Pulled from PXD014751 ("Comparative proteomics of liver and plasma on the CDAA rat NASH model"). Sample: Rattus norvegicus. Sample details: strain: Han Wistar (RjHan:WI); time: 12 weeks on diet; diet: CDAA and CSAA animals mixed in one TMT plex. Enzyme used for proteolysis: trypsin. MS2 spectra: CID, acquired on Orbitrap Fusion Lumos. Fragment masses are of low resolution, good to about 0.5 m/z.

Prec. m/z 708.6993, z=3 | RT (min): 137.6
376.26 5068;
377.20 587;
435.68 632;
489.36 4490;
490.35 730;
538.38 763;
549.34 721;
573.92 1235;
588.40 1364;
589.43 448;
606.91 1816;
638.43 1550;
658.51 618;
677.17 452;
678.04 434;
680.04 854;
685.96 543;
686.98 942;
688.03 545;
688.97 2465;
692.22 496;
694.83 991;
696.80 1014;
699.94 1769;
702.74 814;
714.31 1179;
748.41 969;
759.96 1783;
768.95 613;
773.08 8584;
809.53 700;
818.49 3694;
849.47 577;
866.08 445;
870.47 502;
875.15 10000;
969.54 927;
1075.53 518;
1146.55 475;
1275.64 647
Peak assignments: 376.26 (y1+); 377.20 (y1+ isotope); 489.36 (y2+); 490.35 (y2+ isotope); 538.38 (b9++); 573.92 (b10++); 588.40 (y3+); 589.43 (y3+ isotope); 638.43 (b11++); 680.04 (b12-H2O++); 688.97 (b12++); 702.74 (parent-H2O+++); 748.41 (y4+); 759.96 (b13-H2O++); 768.95 (b13++); 809.53 (b14-H2O++); 818.49 (b14++); 849.47 (y5+); 866.08 (b15-H2O++); 875.15 (b15++); 1075.53 (b9+); 1146.55 (b10+); 1275.64 (b11+)
Best match: [+229.1629]-IGSDGSEEAAETC[+57.0215]VLK[+229.1629] (99%)
Modifications: a TMT 6/10/11-plex tag on the N-terminus, carbamidomethylation on C13 and a TMT 6/10/11-plex tag on K16
Error: -2.9 ppm
Explained intensity: 65%
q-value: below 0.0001
Order not fixed by the main ion series: I1-A9